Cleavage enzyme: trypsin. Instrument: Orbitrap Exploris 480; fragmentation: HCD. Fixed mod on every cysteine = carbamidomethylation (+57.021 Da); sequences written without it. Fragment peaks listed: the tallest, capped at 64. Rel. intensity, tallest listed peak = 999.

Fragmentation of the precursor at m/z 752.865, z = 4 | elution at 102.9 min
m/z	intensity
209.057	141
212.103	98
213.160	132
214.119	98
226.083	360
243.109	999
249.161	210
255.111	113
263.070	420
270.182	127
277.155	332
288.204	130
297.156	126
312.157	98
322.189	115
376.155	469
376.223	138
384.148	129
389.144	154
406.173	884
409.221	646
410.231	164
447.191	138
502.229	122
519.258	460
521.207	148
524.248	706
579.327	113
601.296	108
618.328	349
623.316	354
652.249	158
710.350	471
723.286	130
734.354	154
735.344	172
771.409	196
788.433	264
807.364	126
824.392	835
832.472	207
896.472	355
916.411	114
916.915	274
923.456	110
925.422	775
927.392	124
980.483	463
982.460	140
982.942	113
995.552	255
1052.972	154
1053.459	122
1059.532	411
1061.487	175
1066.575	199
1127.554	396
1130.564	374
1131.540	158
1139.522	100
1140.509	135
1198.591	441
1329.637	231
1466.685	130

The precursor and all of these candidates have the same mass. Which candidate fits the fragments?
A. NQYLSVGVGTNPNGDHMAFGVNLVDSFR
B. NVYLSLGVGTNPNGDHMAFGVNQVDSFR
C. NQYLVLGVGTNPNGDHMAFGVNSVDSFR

Answer: C

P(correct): 99%
What each peak is: 212.103 = int. NP, 213.160 = int. LV, 214.119 = int. VN, 226.083 = b2-NH3, 243.109 = b2, 249.161 = int. YL-CO, 270.182 = int. VLG, 277.155 = int. YL, 322.189 = y2, 376.223 = int. YLV, 389.144 = b3-NH3, 406.173 = b3, 409.221 = y3, 502.229 = b4-NH3, 519.258 = b4, 524.248 = y4, 601.296 = b5-NH3, 618.328 = b5, 623.316 = y5, 652.249 = int. PNGDHM, 710.350 = y6, 771.409 = b7-NH3, 788.433 = b7, 807.364 = y7-NH3, 824.392 = y7, 916.411 = y17-H2O^2, 916.915 = y17-NH3^2, 923.456 = y8, 925.422 = y17^2, 980.483 = y9, 1052.972 = y20-NH3^2, 1061.487 = y20^2, 1127.554 = y10, 1139.522 = y22^2, 1198.591 = y11, 1329.637 = y12, 1466.685 = y13